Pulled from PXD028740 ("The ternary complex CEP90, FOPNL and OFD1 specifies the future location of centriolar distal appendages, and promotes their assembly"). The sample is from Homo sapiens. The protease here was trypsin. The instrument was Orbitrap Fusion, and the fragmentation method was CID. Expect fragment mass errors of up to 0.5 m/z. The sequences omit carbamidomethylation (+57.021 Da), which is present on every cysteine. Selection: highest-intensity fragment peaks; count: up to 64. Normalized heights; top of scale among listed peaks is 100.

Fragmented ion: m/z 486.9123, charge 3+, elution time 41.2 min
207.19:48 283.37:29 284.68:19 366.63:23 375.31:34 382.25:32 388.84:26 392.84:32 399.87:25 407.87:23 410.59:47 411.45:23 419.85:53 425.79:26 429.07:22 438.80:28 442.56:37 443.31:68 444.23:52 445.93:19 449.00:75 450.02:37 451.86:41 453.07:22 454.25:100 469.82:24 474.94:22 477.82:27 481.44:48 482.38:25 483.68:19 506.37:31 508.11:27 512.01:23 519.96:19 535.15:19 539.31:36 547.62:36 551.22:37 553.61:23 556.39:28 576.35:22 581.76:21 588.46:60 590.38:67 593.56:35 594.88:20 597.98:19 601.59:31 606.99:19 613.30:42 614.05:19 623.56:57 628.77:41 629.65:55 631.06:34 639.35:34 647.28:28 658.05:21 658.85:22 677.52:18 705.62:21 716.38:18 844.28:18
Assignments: no ion series assigned
Proposed sequence: unassigned
Measured neutral mass: 1457.715 Da